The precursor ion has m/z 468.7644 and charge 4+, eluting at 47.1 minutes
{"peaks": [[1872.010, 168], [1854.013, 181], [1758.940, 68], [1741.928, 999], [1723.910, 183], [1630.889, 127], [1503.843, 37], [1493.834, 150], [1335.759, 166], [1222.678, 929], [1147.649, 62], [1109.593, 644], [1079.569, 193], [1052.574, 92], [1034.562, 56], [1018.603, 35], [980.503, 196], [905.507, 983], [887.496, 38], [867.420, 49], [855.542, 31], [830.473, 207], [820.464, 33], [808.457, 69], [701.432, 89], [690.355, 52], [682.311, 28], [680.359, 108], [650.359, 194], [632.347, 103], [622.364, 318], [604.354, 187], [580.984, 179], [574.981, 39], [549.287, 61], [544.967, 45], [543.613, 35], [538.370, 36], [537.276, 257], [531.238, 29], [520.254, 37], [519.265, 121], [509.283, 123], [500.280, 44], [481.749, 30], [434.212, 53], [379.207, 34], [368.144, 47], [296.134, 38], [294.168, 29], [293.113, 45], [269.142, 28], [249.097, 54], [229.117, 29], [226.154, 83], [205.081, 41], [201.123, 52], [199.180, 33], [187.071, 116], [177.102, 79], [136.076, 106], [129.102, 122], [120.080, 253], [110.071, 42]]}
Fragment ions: y(2) +EG (205.081) | y(3) +Y (368.144) | y(6) +AKI (680.359) | y(7) +K (808.457) | y(8) +P (905.507) | y(9) +F (1052.574) | y(10) +G (1109.593) | y(11) +L (1222.678) | y(12) +I (1335.759) | y(14) +GT (1493.834) | y(15) +H (1630.889) | y(16) +Q (1758.940) | b(3) +LQH (379.207) | b(5) +GT (537.276) | b(5)^2+ (269.142) | b(6) +I (650.359) | b(8) +LG (820.464) | y(2)-H2O (187.071) | y(8)-H2O (887.496) | y(9)-H2O (1034.562) | y(16)-NH3 (1741.928) | b(5)-H2O (519.265) | b(5)-NH3 (520.254) | b(6)-H2O (632.347) | a(5) (509.283) | a(6) (622.364) | internal PK (226.154) | internal YE (293.113) | internal HGT (296.134) | internal PKAKI (538.370) | internal PKAKIY (701.432) | immonium H (110.071) | immonium F (120.080) | immonium Y (136.076)
Top hit: LQHGTILGFPKAKIYEG
Posterior probability: 99%
Monoisotopic mass: 1871.0305 Da
Precursor mass error: -1.1 ppm
Explained intensity: 72%
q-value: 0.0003
From protein: Glutamate dehydrogenase 1, mitochondrial (GLUD1, P00366)
Residues: 353-369
Protein's organism: Bos taurus
Precursor neutral mass: 1871.028 Da

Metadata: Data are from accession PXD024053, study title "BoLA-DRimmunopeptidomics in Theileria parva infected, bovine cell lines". The sample was obtained from Bos taurus. The peptides were not produced by a protease digestion step.